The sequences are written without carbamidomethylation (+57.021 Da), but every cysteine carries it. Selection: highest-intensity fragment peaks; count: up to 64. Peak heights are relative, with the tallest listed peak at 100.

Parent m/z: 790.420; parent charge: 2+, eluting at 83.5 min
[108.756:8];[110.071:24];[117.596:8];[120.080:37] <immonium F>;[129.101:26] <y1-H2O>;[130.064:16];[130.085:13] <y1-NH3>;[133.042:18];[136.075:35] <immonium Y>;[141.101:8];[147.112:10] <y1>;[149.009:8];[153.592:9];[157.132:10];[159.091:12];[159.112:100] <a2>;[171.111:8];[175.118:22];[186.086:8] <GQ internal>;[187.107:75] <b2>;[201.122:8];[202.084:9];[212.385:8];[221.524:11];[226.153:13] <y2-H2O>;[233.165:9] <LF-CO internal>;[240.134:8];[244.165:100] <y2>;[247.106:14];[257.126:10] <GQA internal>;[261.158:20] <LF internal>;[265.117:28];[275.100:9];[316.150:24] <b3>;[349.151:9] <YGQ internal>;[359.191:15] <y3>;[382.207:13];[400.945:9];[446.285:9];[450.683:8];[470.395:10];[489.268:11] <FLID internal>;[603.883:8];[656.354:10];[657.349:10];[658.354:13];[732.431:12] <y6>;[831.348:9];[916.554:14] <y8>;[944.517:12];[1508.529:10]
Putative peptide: SVEYGQALFLIDPK - high
Molecular formula: C74H114N16O22
Explained intensity: 60%
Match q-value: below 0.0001
Protein match: Biotin carboxyl carrier protein of acetyl-CoA carboxylase (accB, A0A0K2GC14)
Observed mass: 1578.825 Da

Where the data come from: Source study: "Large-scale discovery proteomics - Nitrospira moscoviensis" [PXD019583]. Species sampled: Nitrospira moscoviensis. Conditions of this sample: run type: fraction series; strain: M-1; genome: NZ_CP011801.1; material: cells; medium: NOB mineral salts medium with nitrite; setting: membrane bioreactor, steady state; extract: soluble protein fraction, high pH reversed-phase fractionated; fraction: high pH fraction 8. Proteins were digested with trypsin. Mass spectrometer: Q Exactive.